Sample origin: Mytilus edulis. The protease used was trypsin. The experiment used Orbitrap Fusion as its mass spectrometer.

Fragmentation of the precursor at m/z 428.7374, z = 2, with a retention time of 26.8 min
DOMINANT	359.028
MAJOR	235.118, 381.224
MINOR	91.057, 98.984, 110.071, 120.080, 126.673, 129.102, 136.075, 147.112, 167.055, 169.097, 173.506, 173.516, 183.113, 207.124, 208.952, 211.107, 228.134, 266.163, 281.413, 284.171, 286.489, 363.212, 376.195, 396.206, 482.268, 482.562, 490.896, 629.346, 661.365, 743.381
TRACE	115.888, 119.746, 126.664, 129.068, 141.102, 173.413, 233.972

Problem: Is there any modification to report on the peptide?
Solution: Nope.

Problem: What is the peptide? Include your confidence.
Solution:
1) LNFTPHK, probability 0.99

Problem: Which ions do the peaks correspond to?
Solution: 147.112 y1 | 284.171 y2 | 381.224 y3 | 482.268 y4 | 743.381 y6 | 228.134 b2 | 129.102 y1-H2O | 266.163 y2-H2O | 363.212 y3-H2O | 211.107 b2-NH3 | 110.071 imm(H) | 120.080 imm(F)

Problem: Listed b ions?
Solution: b2.

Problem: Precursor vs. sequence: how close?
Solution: The calculated m/z comes out at 428.7374, for an error of 0.0 ppm.

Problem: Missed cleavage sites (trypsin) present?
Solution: None present.

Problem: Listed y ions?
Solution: y1, y2, y3, y4 and y6.